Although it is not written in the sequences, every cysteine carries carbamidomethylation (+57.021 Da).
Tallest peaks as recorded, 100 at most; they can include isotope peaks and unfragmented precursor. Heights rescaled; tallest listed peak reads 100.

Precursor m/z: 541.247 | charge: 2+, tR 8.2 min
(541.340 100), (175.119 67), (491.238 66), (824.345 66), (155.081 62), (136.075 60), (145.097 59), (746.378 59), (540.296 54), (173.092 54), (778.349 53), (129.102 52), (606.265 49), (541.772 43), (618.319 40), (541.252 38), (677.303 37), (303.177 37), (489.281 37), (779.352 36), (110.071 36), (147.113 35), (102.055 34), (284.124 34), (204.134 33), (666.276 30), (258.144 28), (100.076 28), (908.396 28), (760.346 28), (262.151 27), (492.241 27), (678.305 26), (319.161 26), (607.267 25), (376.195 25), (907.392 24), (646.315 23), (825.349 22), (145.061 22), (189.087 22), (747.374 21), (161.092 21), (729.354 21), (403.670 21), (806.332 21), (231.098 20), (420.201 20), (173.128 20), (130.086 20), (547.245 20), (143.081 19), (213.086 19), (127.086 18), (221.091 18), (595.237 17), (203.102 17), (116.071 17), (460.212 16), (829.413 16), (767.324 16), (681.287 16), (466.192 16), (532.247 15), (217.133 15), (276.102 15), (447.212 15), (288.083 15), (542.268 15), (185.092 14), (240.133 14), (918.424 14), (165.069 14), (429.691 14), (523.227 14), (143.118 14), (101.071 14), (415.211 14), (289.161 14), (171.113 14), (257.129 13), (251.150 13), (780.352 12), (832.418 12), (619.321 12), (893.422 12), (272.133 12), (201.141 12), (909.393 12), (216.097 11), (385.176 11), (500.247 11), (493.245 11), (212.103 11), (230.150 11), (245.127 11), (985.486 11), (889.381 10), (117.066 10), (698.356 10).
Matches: {"SGLGTAEM(+15.99)N(+0.98)GK": "99%"}
Calculated monoisotopic mass: 1080.4757 Da; Share of listed intensity explained: 21%; Bond coverage: 9 of 10; Protein: Influenza virus NS1A-binding protein (IVNS1ABP, Q9Y6Y0); Protein's organism: Homo sapiens; Observed mass: 1080.479 Da; Order taken from the database: S1-G2
Peak annotations: 147.113 is y1; 204.134 is y2; 319.161 is y3; 466.192 is y4; 595.237 is y5; 666.276 is y6; 767.324 is y7; 824.345 is y8; 145.061 is b2; 258.144 is b3; 129.102 is y1-H2O; 130.086 is y1-NH3; 760.346 is y8-CH4SO; 806.332 is y8-H2O; 403.670 is y8-H2O 2+; 460.212 is y9-H2O 2+; 240.133 is b3-H2O; 117.066 is a2; 230.150 is a3; 102.055 is imm E; 825.349 is y8 M+1

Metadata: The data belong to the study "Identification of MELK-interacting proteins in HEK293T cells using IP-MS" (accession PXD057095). This one is from Homo sapiens. Sample details: strain: HEK293T; material: cell lysate; extract: anti-FLAG immunoprecipitate, 3×FLAG peptide eluate; time: 48 h after transfection. The proteins had been digested by trypsin. Run on Q Exactive HF, fragmented with HCD.